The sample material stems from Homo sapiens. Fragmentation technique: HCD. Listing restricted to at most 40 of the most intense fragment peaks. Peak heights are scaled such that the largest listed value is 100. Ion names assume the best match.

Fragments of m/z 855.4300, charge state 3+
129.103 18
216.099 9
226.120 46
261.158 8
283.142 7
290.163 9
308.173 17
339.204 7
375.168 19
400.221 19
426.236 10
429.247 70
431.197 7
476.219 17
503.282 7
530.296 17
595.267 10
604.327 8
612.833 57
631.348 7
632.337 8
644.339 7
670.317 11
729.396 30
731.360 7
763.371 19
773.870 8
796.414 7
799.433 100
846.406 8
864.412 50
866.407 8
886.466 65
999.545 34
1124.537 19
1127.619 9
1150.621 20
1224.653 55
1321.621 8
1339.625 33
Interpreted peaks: 261.158: y2 | 429.247: y4 | 530.296: y5 | 631.348: y6 | 799.433: y8 | 400.221: y8++ | 886.466: y9 | 999.545: y10 | 1127.619: y11 | 1224.653: y12 | 612.833: y12++ | 503.282: b5 | 632.337: b6 | 763.371: b7 | 864.412: b8 | 1124.537: b10 | 1339.625: b12 | 670.317: b12++ | 129.103: y1-H2O | 604.327: y12-NH3++ | 846.406: b8-H2O | 1321.621: b12-H2O | 773.870: b14-H2O++ | 216.099: NT internal | 226.120: PQ internal | 283.142: PAN internal | 339.204: PQL internal | 375.168: PYN internal | 426.236: PQLS internal | 476.219: TPYN internal
Suggested sequence: KSSSLEMTPYNTPQLSPATTPANK via the M+1 peak (fairly confident)
Formula: C110H179N29O39S | Calculated monoisotopic mass: 2562.2636 Da | Intensity explained: 86% | Organism: Homo sapiens | Observed mass: 2563.268 Da (M+1 peak) | Stretches of unproven order: K1-L5, P9-Y10, N11-T12, P17-A18, P21-A22, N23-K24